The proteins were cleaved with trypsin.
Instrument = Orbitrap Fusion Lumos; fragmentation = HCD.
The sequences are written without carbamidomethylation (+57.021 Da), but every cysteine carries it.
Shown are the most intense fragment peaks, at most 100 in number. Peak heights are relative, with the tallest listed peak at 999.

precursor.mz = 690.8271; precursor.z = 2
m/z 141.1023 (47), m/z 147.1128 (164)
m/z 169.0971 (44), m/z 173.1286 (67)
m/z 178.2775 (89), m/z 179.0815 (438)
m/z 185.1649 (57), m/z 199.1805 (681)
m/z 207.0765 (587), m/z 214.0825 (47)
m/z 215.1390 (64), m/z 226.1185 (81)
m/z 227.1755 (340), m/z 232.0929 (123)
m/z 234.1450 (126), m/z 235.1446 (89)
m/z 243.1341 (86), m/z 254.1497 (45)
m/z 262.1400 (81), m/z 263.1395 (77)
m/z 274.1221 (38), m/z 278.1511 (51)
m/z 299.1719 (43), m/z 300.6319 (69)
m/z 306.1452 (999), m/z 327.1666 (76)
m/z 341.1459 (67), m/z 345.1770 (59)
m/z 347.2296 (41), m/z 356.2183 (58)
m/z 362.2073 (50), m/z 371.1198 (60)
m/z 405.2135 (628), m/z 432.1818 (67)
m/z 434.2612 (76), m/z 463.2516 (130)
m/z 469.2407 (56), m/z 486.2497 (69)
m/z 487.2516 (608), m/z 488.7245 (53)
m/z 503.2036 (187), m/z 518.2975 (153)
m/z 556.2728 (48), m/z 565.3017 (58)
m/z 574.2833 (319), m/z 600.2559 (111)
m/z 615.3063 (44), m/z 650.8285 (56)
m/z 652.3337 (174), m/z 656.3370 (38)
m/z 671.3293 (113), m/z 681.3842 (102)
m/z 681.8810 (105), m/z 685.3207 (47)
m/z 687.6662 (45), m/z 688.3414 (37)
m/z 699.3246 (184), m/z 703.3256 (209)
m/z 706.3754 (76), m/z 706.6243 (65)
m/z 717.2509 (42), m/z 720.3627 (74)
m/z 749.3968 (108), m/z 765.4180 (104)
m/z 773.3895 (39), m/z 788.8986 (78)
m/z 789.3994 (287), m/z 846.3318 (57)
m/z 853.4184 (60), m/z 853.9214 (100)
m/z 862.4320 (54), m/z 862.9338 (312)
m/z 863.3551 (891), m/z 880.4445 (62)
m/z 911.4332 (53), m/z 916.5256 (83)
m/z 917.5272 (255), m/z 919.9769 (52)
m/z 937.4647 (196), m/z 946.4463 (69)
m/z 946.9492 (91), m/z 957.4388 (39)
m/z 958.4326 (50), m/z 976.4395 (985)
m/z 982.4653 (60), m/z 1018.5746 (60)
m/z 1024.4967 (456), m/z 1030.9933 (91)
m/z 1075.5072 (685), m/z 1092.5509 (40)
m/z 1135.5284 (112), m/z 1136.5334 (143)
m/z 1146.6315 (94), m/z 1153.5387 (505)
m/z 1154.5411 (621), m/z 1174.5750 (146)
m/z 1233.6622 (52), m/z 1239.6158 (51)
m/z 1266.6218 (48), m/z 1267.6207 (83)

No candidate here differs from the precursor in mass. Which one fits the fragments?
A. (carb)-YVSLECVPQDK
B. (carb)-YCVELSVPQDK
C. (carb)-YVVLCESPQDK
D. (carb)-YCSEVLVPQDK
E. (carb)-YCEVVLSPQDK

Answer: C, (carb)-YVVLCESPQDK. Matches (b and y ions) = 7 for A, 5 for B, 15 for C, 5 for D and 6 for E.

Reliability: strong, 90%
Fragment assignments: {"306.15": "b2", "976.44": "y8", "863.36": "y7", "1075.51": "y9", "405.21": "b3", "487.25": "y4", "207.08": "b1", "179.08": "a1", "574.28": "y5", "703.33": "y6", "147.11": "y1", "518.30": "b4", "1174.58": "y10", "226.12": "int(PQ)", "262.14": "y2", "432.18": "y7++", "341.15": "int(PQD)", "846.33": "y7-NH3", "469.24": "y4-H2O", "488.72": "y8++", "278.15": "a2", "958.43": "y8-H2O", "556.27": "y5-H2O", "685.32": "y6-H2O", "274.12": "int(LC)"}